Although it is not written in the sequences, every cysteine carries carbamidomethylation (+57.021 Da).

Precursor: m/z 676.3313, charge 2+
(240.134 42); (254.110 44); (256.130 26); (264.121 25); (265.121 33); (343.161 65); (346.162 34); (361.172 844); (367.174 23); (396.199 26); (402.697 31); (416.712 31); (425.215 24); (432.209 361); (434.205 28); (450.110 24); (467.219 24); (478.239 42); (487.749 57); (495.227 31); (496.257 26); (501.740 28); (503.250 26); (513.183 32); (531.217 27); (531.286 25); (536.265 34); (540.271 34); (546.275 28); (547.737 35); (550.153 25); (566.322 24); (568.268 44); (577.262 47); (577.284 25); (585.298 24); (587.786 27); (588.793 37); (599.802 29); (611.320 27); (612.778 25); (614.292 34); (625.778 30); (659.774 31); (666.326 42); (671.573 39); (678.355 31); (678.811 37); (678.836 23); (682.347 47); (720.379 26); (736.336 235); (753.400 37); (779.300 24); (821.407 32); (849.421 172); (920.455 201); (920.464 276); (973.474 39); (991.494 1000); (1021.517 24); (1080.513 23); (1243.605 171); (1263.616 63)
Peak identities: internal-APA at 240.13 | internal-PAS at 256.13 | y3 at 264.12 | y4-18 at 343.16 | y4 at 361.17 | b9^2+ at 425.22 | y5 at 432.21 | b5 at 478.24 | b11^2+ at 496.26 | y6 at 503.25 | b12-17^2+ at 536.27 | b8 at 736.34 | b9 at 849.42 | b10 at 920.46 | b11-18 at 973.47 | b11 at 991.49
Match: THAPASGNLAAPSSA - strong, 90%
Modified residues: none; Share of listed intensity explained: 62%; Bonds covered: 6 of 14; Organism: Caulobacter vibrioides; Cleavage: one end was not made by the enzyme

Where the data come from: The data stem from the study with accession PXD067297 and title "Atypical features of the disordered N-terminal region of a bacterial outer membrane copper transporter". The sample was taken from Caulobacter vibrioides NA1000. Sample conditions: strain: NA1000; medium: PYE. The enzyme used for digestion was trypsin. Run on timsTOF Pro.